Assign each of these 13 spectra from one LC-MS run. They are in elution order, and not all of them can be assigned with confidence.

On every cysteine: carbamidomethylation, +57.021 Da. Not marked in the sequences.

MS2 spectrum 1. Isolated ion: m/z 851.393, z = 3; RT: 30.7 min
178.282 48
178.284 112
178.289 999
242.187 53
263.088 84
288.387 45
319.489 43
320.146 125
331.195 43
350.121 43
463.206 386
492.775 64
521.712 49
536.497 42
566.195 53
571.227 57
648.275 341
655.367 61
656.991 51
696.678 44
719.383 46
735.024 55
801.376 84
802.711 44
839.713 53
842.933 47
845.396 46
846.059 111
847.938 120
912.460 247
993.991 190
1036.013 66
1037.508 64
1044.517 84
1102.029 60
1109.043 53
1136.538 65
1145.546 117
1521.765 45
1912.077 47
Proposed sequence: unknown

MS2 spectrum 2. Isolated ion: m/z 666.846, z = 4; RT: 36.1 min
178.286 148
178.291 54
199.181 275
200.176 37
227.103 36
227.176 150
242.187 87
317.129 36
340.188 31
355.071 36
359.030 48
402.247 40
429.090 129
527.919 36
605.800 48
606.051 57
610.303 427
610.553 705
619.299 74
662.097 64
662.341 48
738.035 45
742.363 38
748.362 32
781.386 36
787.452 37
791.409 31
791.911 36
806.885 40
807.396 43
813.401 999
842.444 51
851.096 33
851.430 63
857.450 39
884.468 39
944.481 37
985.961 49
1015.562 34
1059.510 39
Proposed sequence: ILPELKDDKEISSHDSSTN(-nh3)GLINR - 30%
Ions assigned: 199.181 [a2] | 227.103 [internal PE] | 227.176 [b2] | 242.187 [internal LK] | 340.188 [internal LPE] | 402.247 [y3] | 610.303 [y22++++] | 610.553 [y22++++ 13C] | 619.299 [y17+++] | 662.341 [p-H2O++++] | 738.035 [y20+++] | 742.363 [y14++] | 806.885 [y15++] | 813.401 [y22+++] | 851.096 [y23+++] | 851.430 [y23+++ 13C] | 857.450 [y8] | 944.481 [y9] | 985.961 [y18++] | 1059.510 [y10]

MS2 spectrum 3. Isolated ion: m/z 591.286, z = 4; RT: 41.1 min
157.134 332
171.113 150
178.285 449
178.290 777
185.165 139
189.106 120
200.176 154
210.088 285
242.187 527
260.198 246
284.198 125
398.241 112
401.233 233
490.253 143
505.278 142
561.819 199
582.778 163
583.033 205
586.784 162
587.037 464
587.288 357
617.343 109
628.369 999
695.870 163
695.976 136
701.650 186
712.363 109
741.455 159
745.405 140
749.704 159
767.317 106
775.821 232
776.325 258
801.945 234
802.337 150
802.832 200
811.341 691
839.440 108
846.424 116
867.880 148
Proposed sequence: KVLESAIANAEHNDGADIDDLK with an aluminium ion in place of three protons (+23.958 Da); the site is not settled - 40%
Ions assigned: 200.176 [a2] | 242.187 [y2-H2O] | 260.198 [y2] | 490.253 [y4] | 586.784 [p-H2O++++] | 628.369 [b6] | 701.650 [b20+++] | 741.455 [b7] | 775.821 [y14++] | 776.325 [y14++ 13C] | 802.337 [y15-H2O++] | 802.832 [y15-NH3++] | 811.341 [y15++] | 846.424 [y8] | 867.880 [y16++]

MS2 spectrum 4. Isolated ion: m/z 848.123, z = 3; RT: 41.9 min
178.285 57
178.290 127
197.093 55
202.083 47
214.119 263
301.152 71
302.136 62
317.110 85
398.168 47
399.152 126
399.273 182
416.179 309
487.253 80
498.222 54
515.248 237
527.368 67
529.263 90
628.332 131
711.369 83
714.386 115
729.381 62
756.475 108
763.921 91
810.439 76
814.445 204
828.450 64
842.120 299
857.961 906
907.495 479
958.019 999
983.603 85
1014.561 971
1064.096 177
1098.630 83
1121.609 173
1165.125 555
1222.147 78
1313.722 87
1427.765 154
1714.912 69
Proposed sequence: VNSDVLTVSTVNSQDQVTQKPLR(me) - 85%
Bonds covered: 17 of 22
Ions assigned: 197.093 [b2-NH3] | 202.083 [internal NS] | 214.119 [b2] | 301.152 [b3] | 302.136 [internal SDV] | 317.110 [internal NSD] | 398.168 [b4-H2O] | 399.152 [b4-NH3] | 399.273 [y3] | 416.179 [b4] | 487.253 [a5] | 498.222 [b5-NH3] | 515.248 [b5] | 527.368 [y4] | 628.332 [b6] | 711.369 [b7-H2O] | 714.386 [y12++] | 729.381 [b7] | 756.475 [y6] | 763.921 [y13++] | 810.439 [b8-H2O] | 814.445 [y14++] | 828.450 [b8] | 842.120 [p-H2O+++] | 857.961 [y15++] | 907.495 [y16++] | 958.019 [y17++] | 983.603 [y8] | 1014.561 [y18++] | 1064.096 [y19++] | 1098.630 [y9] | 1121.609 [y20++] | 1165.125 [y21++] | 1222.147 [y22++] | 1313.722 [y11] | 1427.765 [y12] | 1714.912 [y15]

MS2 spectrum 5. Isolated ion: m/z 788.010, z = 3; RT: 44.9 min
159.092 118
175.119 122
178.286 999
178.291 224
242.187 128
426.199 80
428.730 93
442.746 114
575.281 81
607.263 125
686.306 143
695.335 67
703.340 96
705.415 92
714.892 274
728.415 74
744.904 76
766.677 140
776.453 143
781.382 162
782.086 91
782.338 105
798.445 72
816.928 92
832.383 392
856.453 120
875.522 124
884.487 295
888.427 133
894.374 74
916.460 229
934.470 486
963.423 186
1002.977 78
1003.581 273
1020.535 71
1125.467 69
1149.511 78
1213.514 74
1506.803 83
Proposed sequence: IGEVHDGAATM(ox)DWMEQE(me)QER - 20%; IGEVHDGAATM(ox)DWMEQEQE(me)R - 20%
Ions assigned, taking the likeliest candidate: 159.092 [W immonium] | 175.119 [y1] | 575.281 [y4] | 607.263 [b12++] | 686.306 [y5-NH3] | 703.340 [y5] | 766.677 [p-CH4SO+++] | 782.338 [p-NH3+++] | 832.383 [y6] | 894.374 [b16++] | 963.423 [y7] | 1149.511 [y8] | 1213.514 [b12]

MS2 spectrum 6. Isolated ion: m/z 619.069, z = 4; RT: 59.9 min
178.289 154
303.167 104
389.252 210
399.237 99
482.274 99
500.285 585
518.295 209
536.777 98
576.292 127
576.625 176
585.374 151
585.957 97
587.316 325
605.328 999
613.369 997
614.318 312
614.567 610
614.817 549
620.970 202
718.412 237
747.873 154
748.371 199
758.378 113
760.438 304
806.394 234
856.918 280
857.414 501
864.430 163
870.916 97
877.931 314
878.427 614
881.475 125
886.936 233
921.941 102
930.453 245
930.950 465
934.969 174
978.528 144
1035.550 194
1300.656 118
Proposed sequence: RIETLFTN(-nh3)DLDHGPYISETLR - 70%
Ions assigned: 303.167 [y5++] | 389.252 [y3] | 399.237 [b3] | 482.274 [b4-H2O] | 500.285 [b4] | 518.295 [y4] | 585.374 [a5] | 585.957 [b15+++] | 587.316 [y5-H2O] | 605.328 [y5] | 613.369 [b5] | 614.567 [p-H2O++++] | 614.817 [p-H2O++++ 13C] | 620.970 [y16+++] | 718.412 [y6] | 748.371 [b13++] | 758.378 [y13++] | 760.438 [b6] | 857.414 [y15++] | 878.427 [b15++] | 881.475 [y7] | 921.941 [y16-H2O++] | 930.950 [y16++] | 934.969 [b16++] | 978.528 [y8] | 1035.550 [y9]

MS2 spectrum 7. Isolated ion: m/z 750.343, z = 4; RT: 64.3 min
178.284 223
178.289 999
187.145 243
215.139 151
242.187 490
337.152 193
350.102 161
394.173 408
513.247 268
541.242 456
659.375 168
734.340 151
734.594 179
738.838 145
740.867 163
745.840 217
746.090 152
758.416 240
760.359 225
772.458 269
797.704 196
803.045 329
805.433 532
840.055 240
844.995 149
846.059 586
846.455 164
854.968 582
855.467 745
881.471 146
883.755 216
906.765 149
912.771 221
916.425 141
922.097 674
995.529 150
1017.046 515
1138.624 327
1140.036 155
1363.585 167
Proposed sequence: unassigned

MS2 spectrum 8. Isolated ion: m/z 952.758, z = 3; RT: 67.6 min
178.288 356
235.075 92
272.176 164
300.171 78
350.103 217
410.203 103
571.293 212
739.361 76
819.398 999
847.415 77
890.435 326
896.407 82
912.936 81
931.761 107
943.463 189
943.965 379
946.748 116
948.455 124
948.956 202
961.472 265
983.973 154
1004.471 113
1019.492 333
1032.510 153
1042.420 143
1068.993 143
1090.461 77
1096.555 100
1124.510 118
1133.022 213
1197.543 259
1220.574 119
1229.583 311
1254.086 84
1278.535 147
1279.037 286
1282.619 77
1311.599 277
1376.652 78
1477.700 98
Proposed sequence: unidentified

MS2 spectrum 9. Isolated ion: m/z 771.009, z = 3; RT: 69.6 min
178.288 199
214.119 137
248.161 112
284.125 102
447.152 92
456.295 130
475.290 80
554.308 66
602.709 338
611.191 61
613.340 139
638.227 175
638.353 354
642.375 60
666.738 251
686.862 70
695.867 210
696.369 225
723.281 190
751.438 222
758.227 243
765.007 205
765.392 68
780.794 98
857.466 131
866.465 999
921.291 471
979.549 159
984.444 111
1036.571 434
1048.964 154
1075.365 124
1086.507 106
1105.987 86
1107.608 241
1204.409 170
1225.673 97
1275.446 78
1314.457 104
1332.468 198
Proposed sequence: VNEDEM(ox)YPGEAGIDIYNLTK + an aluminium ion in place of three protons (+23.958 Da) (site open) - 90%
Ions assigned: 214.119 [b2] | 248.161 [y2] | 284.125 [internal PGE] | 475.290 [y4] | 554.308 [y10++] | 611.191 [b5] | 638.353 [y5] | 686.862 [y13-H2O++] | 695.867 [y13++] | 696.369 [y13++ 13C] | 751.438 [y6] | 758.227 [b6] | 765.007 [p-H2O+++] | 866.465 [y7] | 921.291 [b7] | 979.549 [y8] | 1036.571 [y9] | 1075.365 [b9] | 1107.608 [y10] | 1204.409 [b10] | 1275.446 [b11] | 1314.457 [b12-H2O] | 1332.468 [b12]

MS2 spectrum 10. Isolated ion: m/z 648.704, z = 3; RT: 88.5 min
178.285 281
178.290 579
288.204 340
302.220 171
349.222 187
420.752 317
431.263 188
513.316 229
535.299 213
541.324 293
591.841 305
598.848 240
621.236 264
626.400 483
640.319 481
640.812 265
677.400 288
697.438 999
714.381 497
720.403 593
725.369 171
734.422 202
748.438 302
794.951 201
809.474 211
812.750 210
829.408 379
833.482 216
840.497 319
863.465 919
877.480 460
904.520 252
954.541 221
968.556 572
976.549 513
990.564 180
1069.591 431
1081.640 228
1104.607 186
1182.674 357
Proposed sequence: unknown

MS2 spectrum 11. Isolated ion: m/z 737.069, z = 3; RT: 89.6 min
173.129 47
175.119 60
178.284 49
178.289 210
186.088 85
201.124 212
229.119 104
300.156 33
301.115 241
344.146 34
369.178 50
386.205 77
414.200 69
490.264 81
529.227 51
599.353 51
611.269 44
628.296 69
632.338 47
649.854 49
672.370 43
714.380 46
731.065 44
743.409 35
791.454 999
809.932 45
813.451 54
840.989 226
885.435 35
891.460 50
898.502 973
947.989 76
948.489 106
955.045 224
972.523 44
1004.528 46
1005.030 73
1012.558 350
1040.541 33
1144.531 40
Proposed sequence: not identified

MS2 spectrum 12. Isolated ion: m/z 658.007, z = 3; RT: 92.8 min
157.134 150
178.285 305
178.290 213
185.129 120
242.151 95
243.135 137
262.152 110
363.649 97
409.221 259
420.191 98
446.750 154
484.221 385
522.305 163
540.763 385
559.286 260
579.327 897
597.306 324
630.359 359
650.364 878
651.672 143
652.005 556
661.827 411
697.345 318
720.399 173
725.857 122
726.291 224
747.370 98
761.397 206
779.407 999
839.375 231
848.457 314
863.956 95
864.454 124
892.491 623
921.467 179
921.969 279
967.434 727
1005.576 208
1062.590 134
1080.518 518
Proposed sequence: KDLSEELQILEAGLFSR + an aluminium ion in place of three protons (+23.958 Da) (site open) - 90%
Ions assigned: 242.151 [internal LQ] | 243.135 [internal LE] | 262.152 [y2] | 363.649 [b6++] | 409.221 [y3] | 420.191 [b7++] | 446.750 [y8++] | 484.221 [b8++] | 522.305 [y4] | 540.763 [b9++] | 579.327 [y5] | 597.306 [b10++] | 650.364 [y6] | 652.005 [p-H2O+++] | 661.827 [b11++] | 697.345 [b12++] | 725.857 [b13++] | 726.291 [b6] | 761.397 [y7-H2O] | 779.407 [y7] | 839.375 [b7] | 892.491 [y8] | 967.434 [b8] | 1005.576 [y9] | 1080.518 [b9]

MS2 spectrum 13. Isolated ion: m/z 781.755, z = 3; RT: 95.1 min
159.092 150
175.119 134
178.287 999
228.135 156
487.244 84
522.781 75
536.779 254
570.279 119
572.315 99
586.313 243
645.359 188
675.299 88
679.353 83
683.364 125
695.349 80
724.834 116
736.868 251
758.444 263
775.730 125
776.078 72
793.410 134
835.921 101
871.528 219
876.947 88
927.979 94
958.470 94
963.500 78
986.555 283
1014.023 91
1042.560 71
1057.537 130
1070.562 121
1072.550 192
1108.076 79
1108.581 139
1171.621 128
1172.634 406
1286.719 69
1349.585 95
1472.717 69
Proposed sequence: KMVEREEAVVWDILDE(me)VIR - 60%; KMVEREEAVVWDILD(me)EVIR - 25%
Ions assigned, taking the likeliest candidate: 159.092 [W immonium] | 175.119 [y1] | 487.244 [b8++] | 536.779 [b9++] | 586.313 [b10++] | 645.359 [y5] | 679.353 [b11++] | 736.868 [b12++] | 758.444 [y6] | 776.078 [p-NH3+++] | 793.410 [b13++] | 871.528 [y7] | 986.555 [y8] | 1042.560 [y17++] | 1072.550 [b9] | 1108.076 [y18++] | 1108.581 [y18++ 13C] | 1171.621 [b10] | 1172.634 [y9] | 1472.717 [b12]

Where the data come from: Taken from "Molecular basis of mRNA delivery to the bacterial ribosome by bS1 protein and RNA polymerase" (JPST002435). Species of origin: Escherichia coli. Whole-cell cross-linking of E. coli, RpoB pull-down, digestion, peptide size-exclusion chromatography fractionation; LC-MS/MS on Orbitrap Fusion Lumos. Conditions of this sample: fraction: peptide SEC fraction 8. The digestion used trypsin. Spectra were recorded on Orbitrap Fusion Lumos using HCD fragmentation.